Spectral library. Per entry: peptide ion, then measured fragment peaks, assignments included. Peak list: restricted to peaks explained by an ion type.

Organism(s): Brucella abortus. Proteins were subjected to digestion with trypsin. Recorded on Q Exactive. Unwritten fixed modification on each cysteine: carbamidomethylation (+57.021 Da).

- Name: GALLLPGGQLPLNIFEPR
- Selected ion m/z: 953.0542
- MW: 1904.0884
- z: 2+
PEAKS
1437.787 [100.0] y13+
242.150 [51.1] b3+
355.235 [35.9] b4+
985.551 [34.7] y8+
272.172 [18.5] y2+
327.240 [15.1] a4+
440.323 [8.7] a5+
719.396 [8.6] y13++
453.247 [7.6] int. PGGQL
340.163 [7.2] int. PGGQ
1098.626 [6.4] y9+
1550.867 [6.0] y14+
468.319 [5.6] b5+
1340.743 [5.5] y12+
199.180 [3.2] int. LL-CO
1226.682 [2.4] y10+
227.176 [2.3] int. LL
1420.756 [2.1] y13-NH3+
661.368 [2.0] y5+
548.277 [1.8] y4+
255.145 [1.8] y2-NH3+
Chance of being right: 0.99

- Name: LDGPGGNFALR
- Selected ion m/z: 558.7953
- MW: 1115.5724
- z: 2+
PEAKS
734.395 [100.0] y7+
416.226 [62.8] y8++
888.471 [53.4] y9+
1003.496 [40.4] y10+
677.374 [35.4] y6+
831.448 [26.7] y8+
201.124 [24.6] a2+
175.119 [24.4] y1+
155.082 [23.0] int. GP
620.352 [20.5] y5+
359.242 [13.8] y3+
229.119 [13.7] b2+
506.312 [13.0] y4+
120.081 [11.5] F immonium
127.088 [10.7] int. GP-CO
444.742 [9.9] y9++
212.103 [7.7] int. GPG
Chance of being right: 0.99